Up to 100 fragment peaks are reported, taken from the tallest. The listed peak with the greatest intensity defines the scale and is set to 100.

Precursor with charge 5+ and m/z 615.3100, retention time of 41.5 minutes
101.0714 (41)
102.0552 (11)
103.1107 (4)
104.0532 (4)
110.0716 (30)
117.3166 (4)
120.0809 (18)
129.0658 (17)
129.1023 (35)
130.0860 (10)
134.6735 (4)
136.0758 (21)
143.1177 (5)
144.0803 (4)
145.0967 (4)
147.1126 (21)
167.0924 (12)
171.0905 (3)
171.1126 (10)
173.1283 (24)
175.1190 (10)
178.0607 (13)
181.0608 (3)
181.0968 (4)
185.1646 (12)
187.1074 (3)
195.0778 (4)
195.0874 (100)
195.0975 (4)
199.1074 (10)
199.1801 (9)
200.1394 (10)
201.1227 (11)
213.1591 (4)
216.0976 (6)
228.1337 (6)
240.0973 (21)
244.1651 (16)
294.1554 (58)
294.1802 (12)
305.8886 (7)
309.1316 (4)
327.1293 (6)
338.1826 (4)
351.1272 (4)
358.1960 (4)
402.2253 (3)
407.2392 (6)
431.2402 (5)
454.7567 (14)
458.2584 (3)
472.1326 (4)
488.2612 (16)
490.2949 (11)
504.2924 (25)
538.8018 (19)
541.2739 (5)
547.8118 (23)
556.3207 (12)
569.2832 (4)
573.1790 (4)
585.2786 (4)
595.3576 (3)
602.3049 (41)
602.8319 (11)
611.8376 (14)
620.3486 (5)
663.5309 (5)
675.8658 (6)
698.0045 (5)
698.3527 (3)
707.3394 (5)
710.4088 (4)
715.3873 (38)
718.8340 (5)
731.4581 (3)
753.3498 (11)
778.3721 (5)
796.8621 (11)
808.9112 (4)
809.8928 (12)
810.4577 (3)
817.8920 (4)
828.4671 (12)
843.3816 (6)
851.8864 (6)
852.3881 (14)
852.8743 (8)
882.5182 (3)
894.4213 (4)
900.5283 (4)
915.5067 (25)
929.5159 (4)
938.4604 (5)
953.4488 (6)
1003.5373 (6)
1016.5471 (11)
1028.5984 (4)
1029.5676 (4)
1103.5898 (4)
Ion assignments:
  147.1126 y1 +K
  294.1802 y2 +F
  431.2402 y3 +H
  488.2612 y4 +G
  602.3049 y5 +N
  715.3873 y6 +L
  358.1960 y6²⁺
  828.4671 y7 +L
  915.5067 y8 +S
  458.2584 y8²⁺
  1016.5471 y9 +T
  1103.5898 y10 +S
  195.0874 b2 +GH
  294.1554 b3 +V
  407.2392 b4 +L
  710.4088 b6 +FR
  454.7567 b8²⁺ +PT
  504.2924 b9²⁺ +V
  547.8118 b10²⁺ +S
  611.8376 b11²⁺ +Q
  675.8658 b12²⁺ +Q
  129.1023 y1-H2O
  130.0860 y1-NH3
  585.2786 y5-NH3
  538.8018 b10-H2O²⁺
  602.8319 b11-H2O²⁺
  167.0924 a2
  171.1126 PT-CO internal
  173.1283 TV-CO internal
  181.0968 PT-H2O internal
  185.1646 VL-CO internal
  187.1074 VS internal
  199.1074 PT internal
  200.1394 LN-CO internal
  201.1227 TV internal
  213.1591 VL internal
  216.0976 SQ internal
  228.1337 LN internal
  309.1316 NGH internal
  101.0714 immonium Q
  110.0716 immonium H
  120.0809 immonium F
Candidate: GHVLFRPTVSQQQSCPTCSTSLLNGHFK
Probability correct: 90%
Source protein: Inter-alpha-trypsin inhibitor heavy chain H1 (ITIH1, P19827)
Position in protein: 230-257
Species: Homo sapiens
Measured neutral mass: 3071.514 Da

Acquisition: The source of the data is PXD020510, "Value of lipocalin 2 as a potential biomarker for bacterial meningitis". Sample: Homo sapiens. Recorded for this sample: material: cerebrospinal fluid. Proteolysis was carried out with trypsin. These spectra were measured on Q Exactive HF.